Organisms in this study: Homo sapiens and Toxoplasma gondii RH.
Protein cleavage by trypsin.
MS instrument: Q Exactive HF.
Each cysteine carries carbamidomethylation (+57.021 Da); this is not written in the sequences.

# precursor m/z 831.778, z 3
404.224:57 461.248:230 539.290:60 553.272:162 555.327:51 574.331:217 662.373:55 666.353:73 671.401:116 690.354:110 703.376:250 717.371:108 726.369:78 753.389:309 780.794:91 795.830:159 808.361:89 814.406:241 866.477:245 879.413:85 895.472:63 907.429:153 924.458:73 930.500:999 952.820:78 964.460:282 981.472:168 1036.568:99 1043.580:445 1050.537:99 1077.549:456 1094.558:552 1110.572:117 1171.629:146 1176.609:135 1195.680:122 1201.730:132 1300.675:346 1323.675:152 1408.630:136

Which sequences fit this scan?
QYLPHDAVGLVEQLVQELGTQR
P(correct): 0.99

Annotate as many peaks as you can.
404.224 = y3 | 461.248 = y4 | 574.331 = y5 | 703.376 = y6 | 930.500 = y8 | 1043.580 = y9 | 1171.629 = y10 | 1300.675 = y11 | 924.458 = b8 | 981.472 = b9 | 1094.558 = b10 | 814.406 = y7-NH3 | 808.361 = b7-NH3 | 907.429 = b8-NH3 | 964.460 = b9-NH3 | 1077.549 = b10-NH3 | 1176.609 = b11-NH3 | 717.371 = b13-NH3++

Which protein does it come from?
Alpha-glucan water dikinase 1, putative (BN1205_031610, A0A0F7V3N2, Toxoplasma gondii), residues 946 to 967 (other genes whose proteins hold it: 1).